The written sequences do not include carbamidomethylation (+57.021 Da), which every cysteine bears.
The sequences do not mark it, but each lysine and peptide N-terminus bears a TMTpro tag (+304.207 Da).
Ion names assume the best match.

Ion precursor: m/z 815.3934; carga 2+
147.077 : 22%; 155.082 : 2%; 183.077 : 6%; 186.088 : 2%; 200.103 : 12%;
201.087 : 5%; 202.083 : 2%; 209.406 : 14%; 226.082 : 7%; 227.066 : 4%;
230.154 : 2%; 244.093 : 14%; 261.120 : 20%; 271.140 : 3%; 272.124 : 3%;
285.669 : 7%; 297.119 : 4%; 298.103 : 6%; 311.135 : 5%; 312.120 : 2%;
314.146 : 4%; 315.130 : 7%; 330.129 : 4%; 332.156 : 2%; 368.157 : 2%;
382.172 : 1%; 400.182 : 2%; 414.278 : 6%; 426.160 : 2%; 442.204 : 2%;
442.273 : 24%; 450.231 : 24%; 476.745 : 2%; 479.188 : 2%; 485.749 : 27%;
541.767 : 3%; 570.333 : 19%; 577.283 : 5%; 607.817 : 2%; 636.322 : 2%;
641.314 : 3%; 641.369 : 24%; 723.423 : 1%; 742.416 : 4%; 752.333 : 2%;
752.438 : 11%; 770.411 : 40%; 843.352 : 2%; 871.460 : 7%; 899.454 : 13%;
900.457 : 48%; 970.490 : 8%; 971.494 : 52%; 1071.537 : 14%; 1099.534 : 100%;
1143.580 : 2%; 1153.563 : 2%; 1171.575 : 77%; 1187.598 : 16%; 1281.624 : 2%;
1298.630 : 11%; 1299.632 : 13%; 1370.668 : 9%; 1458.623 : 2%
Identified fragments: 147.077 y1 +Q, 261.120 y2 +N, 332.156 y3 +A, 442.273 b1 +H, 570.333 b2 +Q, 641.369 b3 +A, 770.411 b4 +E, 899.454 b5 +E, 970.490 b6 +A, 485.749 b6 2+, 1099.534 b7 +E, 1298.630 b9 +AQ, 244.093 y2-NH3, 314.146 y3-H2O, 315.130 y3-NH3, 442.204 y4-H2O, 843.352 y8-NH3, 476.745 b6-H2O 2+, 414.278 a1, 742.416 a4, 871.460 a5, 1071.537 a7, 183.077 internal-AE-H2O, 186.088 internal-AN, 200.103 internal-QA, 201.087 internal-AE, 271.140 internal-AQA, 272.124 internal-AEA, 312.120 internal-AEE-H2O, 330.129 internal-AEE, 400.182 internal-AEAQ, 1299.632 b9 isotope
Hits:
#1 HQAEEAEAQANQ (prob. 99%)
Molecular formula: C60[13C]7H105N19[15N]2O26 | Monoisotopic mass: 1628.7715 Da | Mass error: +0.4 ppm | Cleavages seen: 10 of 11 | Protein's organism: Python bivittatus | Measured neutral mass: 1628.772 Da | Specificity: one end was not made by the enzyme | Order not fixed by the main ion series: A8-Q9

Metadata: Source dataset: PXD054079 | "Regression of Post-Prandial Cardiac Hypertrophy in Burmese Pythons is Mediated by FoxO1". Sampled organism(s): Python bivittatus. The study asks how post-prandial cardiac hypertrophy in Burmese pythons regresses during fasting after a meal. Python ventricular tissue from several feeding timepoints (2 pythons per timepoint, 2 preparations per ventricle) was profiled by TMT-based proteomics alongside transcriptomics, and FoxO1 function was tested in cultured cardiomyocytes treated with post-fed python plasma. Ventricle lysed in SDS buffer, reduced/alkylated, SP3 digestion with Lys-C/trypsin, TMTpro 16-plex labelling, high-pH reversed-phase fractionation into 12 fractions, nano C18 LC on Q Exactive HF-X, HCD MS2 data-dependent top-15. Experimental condition: material: heart ventricle tissue; mixed: pooled feeding timepoints (TMT multiplex). Cleaved with trypsin. Mass spectrometer: Q Exactive HF-X. Processing: isotope clusters collapsed and converted to charge 1; other peaks left as measured.